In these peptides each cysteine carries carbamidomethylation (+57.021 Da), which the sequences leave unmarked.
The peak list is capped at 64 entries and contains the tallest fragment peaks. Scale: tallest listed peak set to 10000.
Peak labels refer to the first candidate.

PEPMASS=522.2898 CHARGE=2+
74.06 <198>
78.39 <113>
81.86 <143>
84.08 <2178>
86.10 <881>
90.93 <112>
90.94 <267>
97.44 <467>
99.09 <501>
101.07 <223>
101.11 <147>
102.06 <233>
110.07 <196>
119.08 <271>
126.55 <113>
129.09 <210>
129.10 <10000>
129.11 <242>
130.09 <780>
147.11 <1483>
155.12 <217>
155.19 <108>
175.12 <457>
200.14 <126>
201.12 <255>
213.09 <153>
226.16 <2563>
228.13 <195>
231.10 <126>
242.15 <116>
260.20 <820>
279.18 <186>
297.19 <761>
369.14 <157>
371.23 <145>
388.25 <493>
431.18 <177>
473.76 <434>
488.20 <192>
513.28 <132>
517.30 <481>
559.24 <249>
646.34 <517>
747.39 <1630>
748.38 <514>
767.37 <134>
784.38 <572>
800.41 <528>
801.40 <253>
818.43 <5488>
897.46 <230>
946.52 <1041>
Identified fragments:
m/z 129.10: y1-H2O
m/z 818.43: y7
m/z 226.16: b2
m/z 84.08: Imm-K-NH3
m/z 747.39: y6
m/z 147.11: y1
m/z 946.52: y8
m/z 86.10: Imm-L/I
m/z 260.20: y2
m/z 130.09: y1-NH3
m/z 297.19: b3
m/z 784.38: b7
m/z 800.41: y7-H2O
m/z 646.34: y5
m/z 388.25: y3
m/z 517.30: y4
m/z 473.76: y8++
m/z 801.40: y7-NH3
m/z 102.06: Imm-E
m/z 897.46: b8
m/z 101.07: Imm-Q
m/z 74.06: Imm-T
m/z 488.20: TEEQ internal
m/z 279.18: b3-H2O
m/z 431.18: ATEE internal
m/z 213.09: TE-H2O internal
m/z 101.11: Imm-K
m/z 371.23: y3-NH3
m/z 513.28: precursor-H2O++
m/z 231.10: TE internal
m/z 200.14: KA internal
m/z 242.15: QL internal
Candidate: PKATEEQLK
Probability: 99%
Calculated mass: 1042.5659 Da
Error: -0.8 ppm
Bond coverage: 8 of 8
From protein: Albumin (ALB, P02769)
Position in protein: 560-568

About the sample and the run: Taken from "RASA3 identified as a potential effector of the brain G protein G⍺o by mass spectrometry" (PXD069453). Species: Mus musculus. The sample: material: whole brain lysate immunoprecipitate; treatment: anti-Gαo IP, GTPγS; dose: 100 µM nucleotide; extract: gel plug in-gel tryptic digest. The digest was prepared with trypsin. The peptide ions were fragmented by HCD; the mass spectrometer was Q Exactive Plus.